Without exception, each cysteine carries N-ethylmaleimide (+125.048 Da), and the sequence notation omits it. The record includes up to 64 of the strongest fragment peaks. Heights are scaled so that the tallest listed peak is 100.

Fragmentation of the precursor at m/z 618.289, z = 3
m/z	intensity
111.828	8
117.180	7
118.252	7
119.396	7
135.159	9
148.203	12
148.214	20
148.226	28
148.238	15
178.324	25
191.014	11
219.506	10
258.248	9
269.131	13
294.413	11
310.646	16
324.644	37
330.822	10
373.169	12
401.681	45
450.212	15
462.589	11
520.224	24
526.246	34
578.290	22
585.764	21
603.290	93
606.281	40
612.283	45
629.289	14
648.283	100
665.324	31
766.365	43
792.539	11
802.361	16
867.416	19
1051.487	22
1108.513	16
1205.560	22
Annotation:
578.290: y6
665.324: y7
766.365: y8
867.416: y9
1051.487: y11
526.246: y11^2+
1108.513: y12
1205.560: y13
603.290: y13^2+
520.224: b4
648.283: b5
324.644: b5^2+
373.169: b6^2+
802.361: b7
401.681: b7^2+
450.212: b8^2+
585.764: b11-H2O^2+
629.289: b12-H2O^2+
612.283: precursor-H2O^3+
Leading candidate: (pyro)-QRDHQPGPSTTSTSSGAR
Est. probability: 99%
Modifications: cyclisation to pyroglutamate on the N-terminus
Formula: C73H117N27O30
Explained intensity: 69%
Bonds covered: 9 of 17
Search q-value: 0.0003
From protein: Uncharacterized protein (FGENESH: predicted gene_1.444, A0A0K3C6W4)
Residues: 9-26
Species: Rhodotorula toruloides
Measured neutral mass: 1851.845 Da
Residues the ladder does not order: Q1-H4, T13-R18

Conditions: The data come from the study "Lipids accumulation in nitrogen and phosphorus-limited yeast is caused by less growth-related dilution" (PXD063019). The study's record names Yarrowia lipolytica and Rhodotorula toruloides. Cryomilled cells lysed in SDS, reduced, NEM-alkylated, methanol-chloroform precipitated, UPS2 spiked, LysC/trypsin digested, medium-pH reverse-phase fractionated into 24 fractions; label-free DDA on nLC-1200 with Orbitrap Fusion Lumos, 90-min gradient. Digestion enzyme: trypsin. Frag. method: HCD.